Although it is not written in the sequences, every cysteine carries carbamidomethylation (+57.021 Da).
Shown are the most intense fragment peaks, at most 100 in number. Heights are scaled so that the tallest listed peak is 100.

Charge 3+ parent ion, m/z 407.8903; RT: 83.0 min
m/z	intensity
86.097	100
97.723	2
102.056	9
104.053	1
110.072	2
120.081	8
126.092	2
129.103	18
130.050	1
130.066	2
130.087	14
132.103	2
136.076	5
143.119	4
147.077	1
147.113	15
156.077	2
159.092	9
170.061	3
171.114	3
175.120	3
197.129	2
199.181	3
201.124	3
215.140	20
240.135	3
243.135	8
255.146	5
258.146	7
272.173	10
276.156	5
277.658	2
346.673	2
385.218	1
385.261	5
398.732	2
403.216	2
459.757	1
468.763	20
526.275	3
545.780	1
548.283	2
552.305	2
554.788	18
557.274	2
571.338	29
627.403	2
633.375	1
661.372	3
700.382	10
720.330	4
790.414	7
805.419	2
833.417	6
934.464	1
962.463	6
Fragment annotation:
  86.097 immonium L/I
  102.056 immonium E
  129.103 y1-H2O
  130.087 y1-NH3
  136.076 immonium Y
  143.119 a2
  147.113 y1
  171.114 b2
  215.140 int. LE-CO
  243.135 int. LE
  258.146 a3
  276.156 y2
  385.218 int. DIR
  403.216 y6-H2O²⁺
  459.757 y7-H2O²⁺
  468.763 y7²⁺
  526.275 y8²⁺
  545.780 y9-H2O²⁺
  548.283 int. IRDY
  552.305 y4
  554.788 y9²⁺
  805.419 y6-H2O
  833.417 b7
ID: LGDIRDYLEK (confident)
Chemical formula: C54H88N14O18; Bond coverage: 7 of 9; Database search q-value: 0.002; Observed mass: 1220.649 Da; Residues the ladder does not order: I4-D6

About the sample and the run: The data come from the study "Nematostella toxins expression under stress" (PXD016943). This sample is of Nematostella vectensis origin. Conditions of this sample: material: whole polyps (3 females pooled); strain: North Carolina population; treatment: control (20 °C, normal conditions). Digestion: trypsin. Instrument and fragmentation method: Q Exactive, HCD.